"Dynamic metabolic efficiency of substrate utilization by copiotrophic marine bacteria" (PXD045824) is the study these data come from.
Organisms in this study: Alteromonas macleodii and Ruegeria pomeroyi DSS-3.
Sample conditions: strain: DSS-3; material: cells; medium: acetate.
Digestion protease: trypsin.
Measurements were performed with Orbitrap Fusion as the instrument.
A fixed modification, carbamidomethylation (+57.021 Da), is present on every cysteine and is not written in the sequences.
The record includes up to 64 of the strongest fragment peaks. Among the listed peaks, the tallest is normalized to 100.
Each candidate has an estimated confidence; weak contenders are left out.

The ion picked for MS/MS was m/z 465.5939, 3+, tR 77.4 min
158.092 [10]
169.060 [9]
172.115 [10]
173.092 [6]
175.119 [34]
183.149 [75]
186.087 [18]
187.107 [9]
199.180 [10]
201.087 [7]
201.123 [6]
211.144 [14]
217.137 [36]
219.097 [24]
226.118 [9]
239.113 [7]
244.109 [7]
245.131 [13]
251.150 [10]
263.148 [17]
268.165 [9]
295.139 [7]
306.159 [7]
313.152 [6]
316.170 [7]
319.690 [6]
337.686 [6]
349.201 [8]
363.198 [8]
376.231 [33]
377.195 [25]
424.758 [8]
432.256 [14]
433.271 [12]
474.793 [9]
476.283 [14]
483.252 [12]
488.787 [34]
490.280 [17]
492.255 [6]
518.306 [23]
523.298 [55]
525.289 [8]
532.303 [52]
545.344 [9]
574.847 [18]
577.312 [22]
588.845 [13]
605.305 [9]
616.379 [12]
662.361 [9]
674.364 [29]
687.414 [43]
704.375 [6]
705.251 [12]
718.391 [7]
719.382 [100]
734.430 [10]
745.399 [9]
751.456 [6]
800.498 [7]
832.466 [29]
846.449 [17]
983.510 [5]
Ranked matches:
1. ANLLHTAPSLAMR, probability 0.90
Chemical formula: C60H103N19O17S; Calculated monoisotopic mass: 1393.7500 Da; Error: +7.1 ppm; Cleavages seen: 11 of 12; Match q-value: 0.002; Residues the ladder does not order: none
Annotated peaks:
| m/z | ion |
|---|---|
| 175.119 | y1 |
| 306.159 | y2 |
| 377.195 | y3 |
| 490.280 | y4 |
| 577.312 | y5 |
| 674.364 | y6 |
| 337.686 | y6^2 |
| 745.399 | y7 |
| 846.449 | y8 |
| 983.510 | y9 |
| 492.255 | y9^2 |
| 662.361 | y12^2 |
| 186.087 | b2 |
| 483.252 | y9-18^2 |
| 169.060 | b2-17 |
| 704.375 | b7-17 |
| 158.092 | a2 |
| 316.170 | internal-LAM |